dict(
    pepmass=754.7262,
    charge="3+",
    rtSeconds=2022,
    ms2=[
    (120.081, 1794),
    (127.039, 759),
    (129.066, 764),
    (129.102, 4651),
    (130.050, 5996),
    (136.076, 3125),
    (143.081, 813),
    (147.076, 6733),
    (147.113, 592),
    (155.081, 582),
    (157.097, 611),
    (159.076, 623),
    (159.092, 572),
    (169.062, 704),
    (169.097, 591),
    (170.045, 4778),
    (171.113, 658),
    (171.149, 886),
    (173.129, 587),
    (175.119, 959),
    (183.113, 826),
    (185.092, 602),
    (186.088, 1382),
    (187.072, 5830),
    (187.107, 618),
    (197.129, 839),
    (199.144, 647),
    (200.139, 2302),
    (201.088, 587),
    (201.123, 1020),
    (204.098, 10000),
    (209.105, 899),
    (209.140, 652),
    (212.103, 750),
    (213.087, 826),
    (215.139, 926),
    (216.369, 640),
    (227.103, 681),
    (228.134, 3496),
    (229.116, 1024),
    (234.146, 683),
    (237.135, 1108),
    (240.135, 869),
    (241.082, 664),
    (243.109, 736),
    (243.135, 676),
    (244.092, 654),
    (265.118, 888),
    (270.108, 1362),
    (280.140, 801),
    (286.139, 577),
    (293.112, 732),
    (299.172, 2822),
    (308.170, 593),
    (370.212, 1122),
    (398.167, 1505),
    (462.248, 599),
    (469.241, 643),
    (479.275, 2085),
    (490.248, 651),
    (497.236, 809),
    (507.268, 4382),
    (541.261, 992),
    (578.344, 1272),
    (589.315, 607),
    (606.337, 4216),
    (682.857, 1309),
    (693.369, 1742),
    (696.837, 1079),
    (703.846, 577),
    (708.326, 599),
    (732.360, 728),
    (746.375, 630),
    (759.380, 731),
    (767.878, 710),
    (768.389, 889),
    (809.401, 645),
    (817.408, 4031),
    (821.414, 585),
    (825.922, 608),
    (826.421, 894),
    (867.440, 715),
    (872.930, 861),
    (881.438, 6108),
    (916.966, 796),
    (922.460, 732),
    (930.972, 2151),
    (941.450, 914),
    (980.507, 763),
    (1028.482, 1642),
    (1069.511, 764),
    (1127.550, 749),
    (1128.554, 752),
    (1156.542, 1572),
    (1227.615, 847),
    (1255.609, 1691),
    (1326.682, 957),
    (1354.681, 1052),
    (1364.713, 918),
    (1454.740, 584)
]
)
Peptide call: NLAAHVSPAFRAEPGDQVVVGQ, confident, 99%
Mods: none
Calculated mass: 2261.1553 Da
Explained intensity: 66%
Backbone bonds with an ion: 13 of 21
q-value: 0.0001
Source protein: 40S ribosomal protein S11 (AA0117_g733, A0A177DY53)
Peptide ends: one end was not made by the enzyme
Order taken from the database: N1-L2, P8-E13, P14-D16
Peak identities:
- imm. F, 120.081
- y_1-H2O, 129.066
- int. VG-CO, 129.102
- y_1-NH3, 130.050
- int. AA, 143.081
- y_1, 147.076
- int. PG, 155.081
- int. VG, 157.097
- int. PA, 169.097
- int. VV-CO, 171.149
- int. SP, 185.092
- y_2-H2O, 186.088
- y_2-NH3, 187.072
- int. VS, 187.107
- int. VV, 199.144
- a_2, 200.139
- int. AE, 201.088
- y_2, 204.098
- int. AH, 209.105
- int. HV-CO, 209.140
- int. EP, 227.103
- b_2, 228.134
- int. HV, 237.135
- int. DQ, 244.092
- int. PGD, 270.108
- int. AAH, 280.140
- y_3-NH3, 286.139
- b_3, 299.172
- int. AHV, 308.170
- b_4, 370.212
- int. PGDQ, 398.167
- a_5, 479.275
- int. PGDQV, 497.236
- b_5, 507.268
- a_6, 578.344
- b_6-NH3, 589.315
- b_6, 606.337
- b_13++, 682.857
- b_7, 693.369
- b_16++, 817.408
- b_17-NH3++, 872.930
- b_17++, 881.438
- b_18-NH3++, 922.460
- b_18++, 930.972
- b_19++, 980.507
- b_13, 1364.713
- y_14-H2O, 1454.740

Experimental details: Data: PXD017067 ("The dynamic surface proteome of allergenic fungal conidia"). Conditions of this sample: organism: Alternaria alternata; material: resting conidia. Digest: trypsin. The spectra were recorded on Q Exactive.